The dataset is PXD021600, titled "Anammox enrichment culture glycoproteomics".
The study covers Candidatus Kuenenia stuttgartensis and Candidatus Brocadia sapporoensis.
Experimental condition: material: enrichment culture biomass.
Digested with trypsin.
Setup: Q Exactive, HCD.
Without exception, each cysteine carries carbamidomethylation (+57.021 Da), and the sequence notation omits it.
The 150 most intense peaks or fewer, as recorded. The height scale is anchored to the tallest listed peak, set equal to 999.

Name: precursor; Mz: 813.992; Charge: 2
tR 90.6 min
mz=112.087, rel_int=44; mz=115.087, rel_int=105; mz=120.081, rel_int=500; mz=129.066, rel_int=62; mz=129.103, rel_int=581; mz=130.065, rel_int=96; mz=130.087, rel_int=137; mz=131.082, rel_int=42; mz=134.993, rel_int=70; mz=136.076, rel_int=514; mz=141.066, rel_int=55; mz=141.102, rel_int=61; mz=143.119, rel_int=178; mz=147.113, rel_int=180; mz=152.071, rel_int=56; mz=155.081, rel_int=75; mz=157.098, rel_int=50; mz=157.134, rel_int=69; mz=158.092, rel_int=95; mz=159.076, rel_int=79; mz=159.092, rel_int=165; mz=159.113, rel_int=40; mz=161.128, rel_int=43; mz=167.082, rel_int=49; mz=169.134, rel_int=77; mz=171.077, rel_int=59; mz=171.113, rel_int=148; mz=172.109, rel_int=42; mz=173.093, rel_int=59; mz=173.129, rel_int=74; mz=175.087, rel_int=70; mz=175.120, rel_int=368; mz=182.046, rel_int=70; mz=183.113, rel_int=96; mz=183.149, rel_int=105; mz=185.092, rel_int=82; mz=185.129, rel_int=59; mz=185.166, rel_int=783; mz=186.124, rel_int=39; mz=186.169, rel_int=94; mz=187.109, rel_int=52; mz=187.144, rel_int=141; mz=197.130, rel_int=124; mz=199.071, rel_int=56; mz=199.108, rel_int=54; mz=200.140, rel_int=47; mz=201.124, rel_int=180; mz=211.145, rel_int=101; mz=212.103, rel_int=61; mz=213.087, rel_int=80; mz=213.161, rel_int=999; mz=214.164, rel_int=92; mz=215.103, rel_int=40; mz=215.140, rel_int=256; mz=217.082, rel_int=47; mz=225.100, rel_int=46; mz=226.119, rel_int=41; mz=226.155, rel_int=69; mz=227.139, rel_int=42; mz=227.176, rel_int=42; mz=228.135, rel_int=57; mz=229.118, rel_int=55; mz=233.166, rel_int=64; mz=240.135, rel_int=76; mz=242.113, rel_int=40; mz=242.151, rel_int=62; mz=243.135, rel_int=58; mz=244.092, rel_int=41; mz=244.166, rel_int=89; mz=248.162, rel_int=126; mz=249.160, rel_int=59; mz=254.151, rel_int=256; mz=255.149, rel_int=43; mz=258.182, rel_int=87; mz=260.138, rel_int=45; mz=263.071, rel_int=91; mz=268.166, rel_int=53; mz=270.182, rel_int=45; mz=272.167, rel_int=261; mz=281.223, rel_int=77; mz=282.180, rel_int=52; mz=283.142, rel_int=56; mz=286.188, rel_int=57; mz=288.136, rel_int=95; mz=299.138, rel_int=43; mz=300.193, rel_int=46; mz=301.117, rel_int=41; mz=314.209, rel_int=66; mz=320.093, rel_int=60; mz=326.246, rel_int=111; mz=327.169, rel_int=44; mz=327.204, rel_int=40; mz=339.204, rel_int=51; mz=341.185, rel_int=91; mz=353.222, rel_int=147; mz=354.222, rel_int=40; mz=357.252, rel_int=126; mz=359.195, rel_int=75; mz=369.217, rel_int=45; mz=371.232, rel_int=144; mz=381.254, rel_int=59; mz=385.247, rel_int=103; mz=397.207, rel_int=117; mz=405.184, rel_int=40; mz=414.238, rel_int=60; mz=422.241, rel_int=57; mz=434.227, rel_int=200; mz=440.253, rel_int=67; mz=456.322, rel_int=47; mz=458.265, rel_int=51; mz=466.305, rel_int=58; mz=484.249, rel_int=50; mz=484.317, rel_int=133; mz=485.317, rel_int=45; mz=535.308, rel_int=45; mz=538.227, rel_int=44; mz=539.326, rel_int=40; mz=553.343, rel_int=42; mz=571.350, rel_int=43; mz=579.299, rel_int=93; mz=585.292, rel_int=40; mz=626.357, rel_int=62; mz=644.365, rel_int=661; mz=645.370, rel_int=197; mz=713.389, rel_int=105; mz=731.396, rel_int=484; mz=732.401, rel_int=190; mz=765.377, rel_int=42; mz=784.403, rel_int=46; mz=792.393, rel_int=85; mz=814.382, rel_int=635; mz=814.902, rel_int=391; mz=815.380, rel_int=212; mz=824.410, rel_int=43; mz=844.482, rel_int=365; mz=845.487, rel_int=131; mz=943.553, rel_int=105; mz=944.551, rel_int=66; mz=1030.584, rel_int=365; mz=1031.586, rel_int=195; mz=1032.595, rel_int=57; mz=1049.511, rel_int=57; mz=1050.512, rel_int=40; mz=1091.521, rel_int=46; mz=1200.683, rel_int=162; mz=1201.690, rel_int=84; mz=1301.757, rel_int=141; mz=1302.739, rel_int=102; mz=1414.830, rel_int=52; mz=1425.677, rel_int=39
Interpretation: IVITGISVISPLGETK - 99%
Protein: 3-oxoacyl-(Acyl-carrier-protein) synthase, KASII (KsCSTR_20960, A0A6G7GPN6)
Protein positions: 6-21
Observed mass: 1625.969 Da
Peak assignments:
b2: 213.161
a2: 185.166
y6: 644.365
y1-18: 129.103
y7: 731.396
y8: 844.482
y10: 1030.584
y4: 434.227
y6+i: 645.370
y10+i: 1031.586
y7+i: 732.401
y1: 147.113
y12: 1200.683
int. VITG: 371.232
y1-17: 130.087
b5: 484.317
y8+i: 845.487
y2: 248.162
int. PLGE: 397.207
b3: 326.246
y9: 943.553
y7-18: 713.389
int. ITGI: 385.247
a2+i: 186.169
b2+i: 214.164
y12+i: 1201.690
y3-18: 359.195
int. VIT: 314.209
y9+i: 944.551
y6-18: 626.357
b5-18: 466.305
y10+2i: 1032.595
int. PLG: 268.166
y14: 1414.830
a5: 456.322
int. ISV: 300.193
b5+i: 485.317